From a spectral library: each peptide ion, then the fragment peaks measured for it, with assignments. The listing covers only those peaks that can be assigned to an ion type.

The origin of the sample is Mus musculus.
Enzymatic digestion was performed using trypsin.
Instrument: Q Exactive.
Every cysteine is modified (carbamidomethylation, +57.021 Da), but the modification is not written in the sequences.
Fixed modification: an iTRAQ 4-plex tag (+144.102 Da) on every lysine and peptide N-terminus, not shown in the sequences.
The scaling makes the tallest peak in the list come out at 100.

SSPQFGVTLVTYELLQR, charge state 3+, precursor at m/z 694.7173
120.0810 51 F immonium
136.0760 40 Y immonium
145.1090 17 cleaved tag
175.1190 41 y1
183.1130 12 int VT-H2O
187.1440 19 int TL-CO
201.1230 14 int VT
215.1390 15 int TL
237.1230 17 int TY-CO
265.1180 14 int TY
286.1510 14 y2-NH3
303.1770 17 y2
319.1730 17 b2
394.1600 13 int TYE
416.2610 20 y3
516.2880 10 a4
529.3450 35 y4
544.2850 78 b4
658.3900 35 y5
663.3580 19 a5
691.3540 42 b5
748.3750 77 b6
821.4520 49 y6
847.4430 34 b7
922.4990 100 y7
930.4790 58 b8-H2O
948.4900 21 b8
1021.5670 56 y8
1134.6479 16 y9
1235.6990 21 y10
How sure: very strong, 99%

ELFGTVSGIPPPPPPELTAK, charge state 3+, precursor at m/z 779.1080
120.0810 76 F immonium
145.1090 51 cleaved tag
167.1180 11 int PP-CO
171.1130 15 int GI
195.1130 17 int PP
199.1080 19 int PE-CO
227.1020 18 int PE
274.1520 13 b1
291.2150 100 y1
362.2520 10 y2
387.2360 14 b2
450.2720 37 y7^2
498.7970 33 y8^2
547.3230 29 y9^2
591.3240 16 b4
595.8490 16 y10^2
674.3640 29 b5-H2O
692.3750 16 b5
773.4320 11 parent-NH3^3
791.4450 11 b6
802.4800 22 y6
899.5320 38 y7
917.4890 16 b8-H2O
935.4960 23 b8
996.5870 28 y8
1093.6410 16 y9
How sure: very strong, 99%

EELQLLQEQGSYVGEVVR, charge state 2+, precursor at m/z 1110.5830
136.0750 3 Y immonium
145.1080 10 cleaved tag
158.0920 4 y1-NH3
175.1190 22 y1
242.1500 5 int LQ
246.1570 19 a1
257.1600 5 y2-NH3
258.1080 4 int QE
274.1510 39 b1
274.1870 5 y2
286.1390 7 int VGE
373.2560 11 y3
375.1990 12 a2
403.1940 58 b2
407.1910 3 int GSYV
502.3000 3 y4
516.2790 60 b3
559.3180 11 y5
616.3400 17 a4
626.3250 8 b4-H2O
644.3370 100 b4
658.3900 7 y6
729.4290 5 a5
757.4210 39 b5
821.4510 6 y7
870.5060 8 b6
908.4860 4 y8
965.5030 15 y9
1076.5470 4 y10-NH3
1093.5649 19 y10
1204.5940 6 y11-H2O
1222.6071 20 y11
1333.6450 11 y12-NH3
1350.6700 17 y12
1463.7490 24 y13
1576.8350 12 y14
1687.8740 5 y15-NH3
How sure: very strong, 99%

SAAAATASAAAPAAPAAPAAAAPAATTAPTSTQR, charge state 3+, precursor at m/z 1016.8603
141.1020 35 int AP-CO
169.0970 72 int AP
175.1190 24 y1
240.1340 100 int AAP
303.1780 10 b2
311.1710 43 int AAAP
337.1870 12 int PAAP
374.2140 20 b3
382.2090 16 int PAAAA
408.2230 20 int PAAPA
445.2520 40 b4
479.2570 14 int PAAPAA
516.2900 44 b5
599.3280 19 b6-H2O
617.3380 25 b6
670.3650 26 b7-H2O
672.3340 11 y6-NH3
688.3750 26 b7
689.3580 25 y6
757.3940 33 b8-H2O
760.3930 14 y7
775.4060 27 b8
828.4340 47 b9-H2O
846.4450 14 b9
861.4410 11 y8
917.4810 49 b10
962.4890 13 y9
988.5160 44 b11
1033.5260 9 y10
1104.5649 8 y11
1183.6100 6 y12-H2O
1201.6150 84 y12
1272.6570 16 y13
1343.6830 12 y14
1582.8170 17 y17
How sure: very strong, 99%

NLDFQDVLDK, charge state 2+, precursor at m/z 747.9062
120.0810 15 F immonium
145.1090 31 cleaved tag
231.1570 8 a1
244.0930 6 int QD
259.1520 42 b1
291.2150 100 y1
343.1590 5 int QDV
344.2410 6 a2
372.2360 11 b2
391.1620 8 int DFQ
406.2420 27 y2
487.2640 63 b3
490.2340 5 int FQDV
506.1890 5 int DFQD
519.3260 28 y3
606.3400 20 a4
616.3260 34 b4-H2O
618.3950 28 y4
634.3370 25 b4
733.4230 15 y5
762.3920 8 b5
844.4560 5 y6-NH3
861.4800 6 y6
877.4180 26 b6
976.4880 5 b7
1008.5500 14 y7
1123.5770 9 y8
How sure: very strong, 99%

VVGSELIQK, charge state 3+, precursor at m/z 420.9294
102.0550 7 E immonium
145.1080 26 cleaved tag
201.6270 5 y2-NH3^2
216.1820 8 a1
244.1770 18 b1
291.2150 77 y1
343.2460 9 b2
400.2680 13 b3
401.2640 23 y2-H2O
402.2460 100 y2-NH3
419.2730 27 y2
459.3050 4 a4
469.2890 21 b4-H2O
487.3000 16 b4
532.3570 12 y3
588.3480 9 a5
598.3320 21 b5-H2O
616.3430 46 b5
729.4280 8 b6
How sure: very strong, 99%